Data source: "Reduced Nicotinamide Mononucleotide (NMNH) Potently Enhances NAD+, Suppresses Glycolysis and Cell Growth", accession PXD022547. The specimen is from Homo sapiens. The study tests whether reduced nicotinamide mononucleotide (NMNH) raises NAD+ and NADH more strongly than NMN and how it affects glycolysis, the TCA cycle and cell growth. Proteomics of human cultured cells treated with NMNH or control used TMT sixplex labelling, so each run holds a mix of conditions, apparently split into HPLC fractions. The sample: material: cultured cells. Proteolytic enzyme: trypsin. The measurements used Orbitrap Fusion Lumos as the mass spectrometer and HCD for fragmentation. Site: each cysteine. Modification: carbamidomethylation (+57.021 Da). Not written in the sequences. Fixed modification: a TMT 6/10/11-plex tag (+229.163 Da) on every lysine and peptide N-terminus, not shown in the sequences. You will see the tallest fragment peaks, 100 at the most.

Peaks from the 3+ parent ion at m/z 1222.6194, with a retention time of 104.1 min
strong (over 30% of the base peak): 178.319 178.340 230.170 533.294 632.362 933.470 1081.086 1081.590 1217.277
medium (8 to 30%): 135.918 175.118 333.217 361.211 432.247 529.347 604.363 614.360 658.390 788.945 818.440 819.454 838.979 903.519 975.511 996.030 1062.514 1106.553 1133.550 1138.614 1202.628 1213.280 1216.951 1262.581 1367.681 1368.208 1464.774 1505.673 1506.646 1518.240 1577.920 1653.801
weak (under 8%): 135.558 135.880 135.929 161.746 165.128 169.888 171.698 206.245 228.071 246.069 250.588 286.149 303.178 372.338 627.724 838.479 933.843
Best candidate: MATVWDEAEQDGIGEEVLKMSTEEIIQR
P(correct): 0.99
Precursor mass error: -0.2 ppm | Share of listed intensity explained: 58% | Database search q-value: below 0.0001 | Source protein: 26S proteasome regulatory subunit 6A (PSMC3, P17980) | Protein's organism: Homo sapiens | Precursor neutral mass: 3664.836 Da
Assignments: 175.118 [y1] | 230.170 [cleaved tag] | 286.149 [y2-17] | 303.178 [y2] | 333.217 [a1] | 361.211 [b1] | 432.247 [b2] | 529.347 [y4] | 533.294 [b3] | 604.363 [a4] | 614.360 [b4-18] | 632.362 [b4] | 658.390 [y5] | 788.945 [y11(2+)] | 818.440 [b5] | 838.479 [y12(2+)] | 838.979 [y12(2+) 13C] | 933.470 [b6] | 975.511 [y8] | 996.030 [y15(2+)] | 1062.514 [b7] | 1081.086 [y17(2+)] | 1106.553 [y9] | 1133.550 [b8] | 1138.614 [y18(2+)] | 1202.628 [y19(2+)] | 1216.951 [p-17(3+)] | 1217.277 [p-17(3+) 13C] | 1262.581 [b9] | 1505.673 [b11]